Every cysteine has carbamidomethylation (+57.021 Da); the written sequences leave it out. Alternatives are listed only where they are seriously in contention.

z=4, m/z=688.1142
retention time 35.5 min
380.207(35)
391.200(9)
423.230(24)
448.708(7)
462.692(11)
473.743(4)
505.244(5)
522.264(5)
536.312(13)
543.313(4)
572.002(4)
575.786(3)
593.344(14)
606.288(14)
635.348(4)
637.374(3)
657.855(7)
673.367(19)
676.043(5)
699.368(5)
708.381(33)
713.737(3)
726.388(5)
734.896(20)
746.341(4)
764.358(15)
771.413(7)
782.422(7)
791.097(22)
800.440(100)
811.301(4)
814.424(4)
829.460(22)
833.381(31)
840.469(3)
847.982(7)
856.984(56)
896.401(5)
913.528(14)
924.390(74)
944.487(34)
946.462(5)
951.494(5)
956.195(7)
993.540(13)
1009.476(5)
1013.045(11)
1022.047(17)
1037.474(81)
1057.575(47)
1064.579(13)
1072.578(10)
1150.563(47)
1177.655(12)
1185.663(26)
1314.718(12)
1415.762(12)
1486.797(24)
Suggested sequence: IHEPETGCLLIATEKLDGVHIFEK - 0.99
PTMs: only the fixed ones | Formula: C123H197N31O38S | Theoretical neutral mass: 2748.4157 Da | Intensity explained: 79% | Backbone bonds with an ion: 16 of 23 | Organism: Arabidopsis thaliana
Matched peaks: 423.23: y3, 536.31: y4, 673.37: y5, 829.46: y7, 944.49: y8, 1057.58: y9, 1185.66: y10, 593.34: y10++, 1314.72: y11, 657.86: y11++, 1415.76: y12, 708.38: y12++, 1486.80: y13, 800.44: y14++, 856.98: y15++, 913.53: y16++, 993.54: y17++, 1022.05: y18++, 1072.58: y19++, 606.29: b5, 764.36: b7, 924.39: b8, 462.69: b8++, 1037.47: b9, 1150.56: b10, 575.79: b10++, 699.37: y12-H2O++, 734.90: y13-H2O++, 847.98: y15-H2O++, 1013.05: y18-H2O++, 746.34: b7-H2O, 896.40: a8, 1009.48: a9

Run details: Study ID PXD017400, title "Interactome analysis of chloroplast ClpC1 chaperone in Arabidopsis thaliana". Sample species: Arabidopsis thaliana. Conditions of this sample: material: rosette leaf, StrepTactin affinity eluate. Digestion: trypsin. Which instrument? Q Exactive.